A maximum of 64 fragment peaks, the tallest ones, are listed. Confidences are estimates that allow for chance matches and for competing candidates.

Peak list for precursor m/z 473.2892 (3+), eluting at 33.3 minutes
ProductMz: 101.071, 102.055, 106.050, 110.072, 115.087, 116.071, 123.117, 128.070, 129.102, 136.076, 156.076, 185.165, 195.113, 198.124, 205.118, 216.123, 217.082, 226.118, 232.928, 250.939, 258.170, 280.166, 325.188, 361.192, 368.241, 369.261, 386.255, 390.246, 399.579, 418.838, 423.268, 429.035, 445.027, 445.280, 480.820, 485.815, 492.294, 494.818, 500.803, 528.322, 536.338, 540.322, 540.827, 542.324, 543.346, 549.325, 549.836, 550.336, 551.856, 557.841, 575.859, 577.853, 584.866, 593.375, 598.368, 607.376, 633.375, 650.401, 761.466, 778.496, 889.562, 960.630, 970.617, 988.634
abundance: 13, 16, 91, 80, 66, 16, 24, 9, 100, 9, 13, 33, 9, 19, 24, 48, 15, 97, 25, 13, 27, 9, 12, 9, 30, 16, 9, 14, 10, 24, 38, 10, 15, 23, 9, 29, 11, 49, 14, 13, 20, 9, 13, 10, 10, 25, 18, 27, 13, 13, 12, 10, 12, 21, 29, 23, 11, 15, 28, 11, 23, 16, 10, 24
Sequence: LVRYTKKVPQVS (confidence 99%)
Share of listed intensity explained: 30%
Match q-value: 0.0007
Order not fixed by the main ion series: L1-R3, Y4-T5
Peak labels:
- y1, 106.05
- y2, 205.12
- b3, 369.26
- b5, 633.38
- b6, 761.47
- b7, 889.56
- b8, 988.63
- b8++, 494.82
- b9++, 543.35
- b10++, 607.38
- b8-H2O, 970.62
- b8-H2O++, 485.82
- b10-H2O++, 598.37
- a2, 185.17
- a8, 960.63
- internal VPQ, 325.19
- imm. Q, 101.07
- imm. Y, 136.08

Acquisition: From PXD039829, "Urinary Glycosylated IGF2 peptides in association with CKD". The sample under study is from Homo sapiens. Recorded for this sample: material: urine; method: CE-MS/MS, Orbitrap Velos, positive mode, HCD. Prep note: protease digestion skipped.